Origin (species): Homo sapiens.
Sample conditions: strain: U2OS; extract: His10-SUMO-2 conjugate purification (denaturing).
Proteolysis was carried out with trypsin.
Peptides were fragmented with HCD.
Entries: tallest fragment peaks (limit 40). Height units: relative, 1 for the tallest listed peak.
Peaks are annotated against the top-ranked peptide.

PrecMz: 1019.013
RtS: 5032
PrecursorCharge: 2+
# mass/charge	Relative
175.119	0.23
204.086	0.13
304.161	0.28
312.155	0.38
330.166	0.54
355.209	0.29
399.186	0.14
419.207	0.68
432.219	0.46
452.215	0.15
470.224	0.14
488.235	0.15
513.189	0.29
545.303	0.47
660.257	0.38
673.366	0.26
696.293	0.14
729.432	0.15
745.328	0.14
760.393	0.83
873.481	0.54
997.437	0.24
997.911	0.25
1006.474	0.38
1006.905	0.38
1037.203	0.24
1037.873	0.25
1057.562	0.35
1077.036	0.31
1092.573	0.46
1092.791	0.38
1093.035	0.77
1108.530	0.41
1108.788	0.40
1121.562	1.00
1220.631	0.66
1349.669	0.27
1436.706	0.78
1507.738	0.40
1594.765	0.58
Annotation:
175.12,y1
304.16,y2
432.22,y3
545.30,y4
673.37,y5
760.39,y6
873.48,y7
1121.56,y9
1220.63,y10
1349.67,y11
1436.71,y12
1507.74,y13
1594.77,y14
330.17,b3
1057.56,y9-CH4SO
312.16,b3-H2O
Best candidate: LSELSASEVTM(+15.99)LSQLQER
Probability: 0.99
Modifications: oxidation on M11
Calculated monoisotopic mass: 2036.0096 Da
Source protein: Zinc finger protein GLI2 (GLI2, P10070)
Location: 788-805
Precursor neutral mass: 2036.011 Da
Residues the ladder does not order: L1-E3, T10-M11